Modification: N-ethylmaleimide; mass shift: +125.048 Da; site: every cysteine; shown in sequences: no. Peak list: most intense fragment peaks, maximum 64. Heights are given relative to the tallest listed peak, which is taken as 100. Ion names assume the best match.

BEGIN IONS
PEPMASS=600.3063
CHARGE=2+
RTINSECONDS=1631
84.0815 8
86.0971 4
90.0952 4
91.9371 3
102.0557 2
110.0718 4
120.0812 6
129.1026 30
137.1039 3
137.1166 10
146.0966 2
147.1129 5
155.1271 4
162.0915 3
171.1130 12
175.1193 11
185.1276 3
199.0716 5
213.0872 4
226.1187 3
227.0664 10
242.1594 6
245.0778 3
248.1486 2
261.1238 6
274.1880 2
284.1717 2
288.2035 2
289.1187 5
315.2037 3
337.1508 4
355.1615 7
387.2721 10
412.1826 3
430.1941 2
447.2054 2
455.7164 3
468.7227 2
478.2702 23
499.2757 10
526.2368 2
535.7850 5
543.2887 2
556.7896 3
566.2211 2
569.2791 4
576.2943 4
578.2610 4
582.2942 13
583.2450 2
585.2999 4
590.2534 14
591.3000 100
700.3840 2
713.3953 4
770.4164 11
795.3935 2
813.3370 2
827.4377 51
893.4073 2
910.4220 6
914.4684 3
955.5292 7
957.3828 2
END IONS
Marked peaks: y(1) +R 175.12, y(2) +V 274.19, y(3) +L 387.27, y(6) +NPD 713.40, y(7) +G 770.42, y(8) +G 827.44, y(9) +K 955.53, y(9) 2+ 478.27, y(10) 2+ +D 535.79, b(2) +(ac)-SD 245.08, b(4) +KG 430.19, b(8) 813.34, b(2)-H2O 227.07, b(3)-H2O 355.16, b(4)-H2O 412.18, b(6)-H2O 583.25, a(1) 102.06, precursor-H2O 2+ 591.30, internal PD 213.09, Imm-K-NH3 84.08, Imm-L/I 86.10
Possible identities:
1. (ac)-SDKGGNPDLVR	0.85
Mods: acetylation on the N-terminus; Formula: C49H82N16O19; Monoisotopic mass: 1198.5942 Da; Error: +3.2 ppm; Protein: serine--tRNA ligase (SerRS, Q9VQL1); Protein positions: 10-20; Organism: Drosophila melanogaster; Neutral mass: 1198.598 Da; Residues the ladder does not order: N6-D8

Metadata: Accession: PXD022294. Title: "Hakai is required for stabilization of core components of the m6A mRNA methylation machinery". The sample under study is from Drosophila melanogaster. Sample details: strain: S2R+; material: cells; silac mix: Hakai knockdown (heavy) vs lacZ control knockdown (light), forward. The digestion used trypsin. Tandem mass spectra were obtained on Q Exactive Plus by means of HCD fragmentation.